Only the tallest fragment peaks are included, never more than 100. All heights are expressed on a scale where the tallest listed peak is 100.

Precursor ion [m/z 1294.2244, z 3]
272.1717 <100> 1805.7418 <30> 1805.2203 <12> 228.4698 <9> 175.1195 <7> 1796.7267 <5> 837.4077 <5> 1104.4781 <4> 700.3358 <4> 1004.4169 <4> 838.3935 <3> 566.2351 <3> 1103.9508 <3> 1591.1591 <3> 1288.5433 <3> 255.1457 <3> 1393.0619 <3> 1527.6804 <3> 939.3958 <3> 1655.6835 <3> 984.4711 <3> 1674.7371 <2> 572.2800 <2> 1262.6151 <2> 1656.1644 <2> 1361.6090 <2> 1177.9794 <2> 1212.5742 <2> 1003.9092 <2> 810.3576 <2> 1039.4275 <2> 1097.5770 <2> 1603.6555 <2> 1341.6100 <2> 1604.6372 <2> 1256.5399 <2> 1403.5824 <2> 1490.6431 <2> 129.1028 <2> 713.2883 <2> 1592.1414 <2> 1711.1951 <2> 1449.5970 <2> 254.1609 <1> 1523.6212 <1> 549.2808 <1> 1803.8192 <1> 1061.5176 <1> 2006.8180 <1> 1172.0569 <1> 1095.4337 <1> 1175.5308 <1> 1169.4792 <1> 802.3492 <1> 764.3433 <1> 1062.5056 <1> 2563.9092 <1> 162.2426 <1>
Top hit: KSSVMRENENGEEEEEEAEFGEEDLFHQQGDPR (prob. 0.99)
Theoretical neutral mass: 3879.6402 Da
Bond coverage: 19 of 32
Order taken from the database: K1-E9, G11-E12, G21-E22, Q29-D31
Peak assignments: y1+ at 175.1195, y2-H2O+ at 254.1609, y2-NH3+ at 255.1457, y2+ at 272.1717, y9++ at 549.2808, y5+ at 572.2800, y6+ at 700.3358, y13++ at 764.3433, b14++ at 810.3576, y7+ at 837.4077, b16++ at 939.3958, y8+ at 984.4711, b17++ at 1003.9092, b17++ isotope at 1004.4169, b18++ at 1039.4275, b9+ at 1061.5176, b19-NH3++ at 1095.4337, b19++ at 1103.9508, b10+ at 1175.5308, y10+ at 1212.5742, p-NH3+++ at 1288.5433, y11+ at 1341.6100, b12+ at 1361.6090, b13+ at 1490.6431, y26-NH3++ at 1523.6212, y13+ at 1527.6804, b27++ at 1591.1591, y14+ at 1674.7371, b31-NH3++ at 1796.7267, y15+ at 1803.8192, b31++ at 1805.2203, b17+ at 2006.8180

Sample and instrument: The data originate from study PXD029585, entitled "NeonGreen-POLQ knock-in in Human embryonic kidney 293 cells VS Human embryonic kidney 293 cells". The sample was obtained from Homo sapiens. Sample conditions: strain: HEK-293T; material: nuclear extract; extract: mNeonGreen-Trap immunoprecipitation. The protease used was trypsin. MS instrument: Orbitrap Exploris 480 | fragmentation: HCD.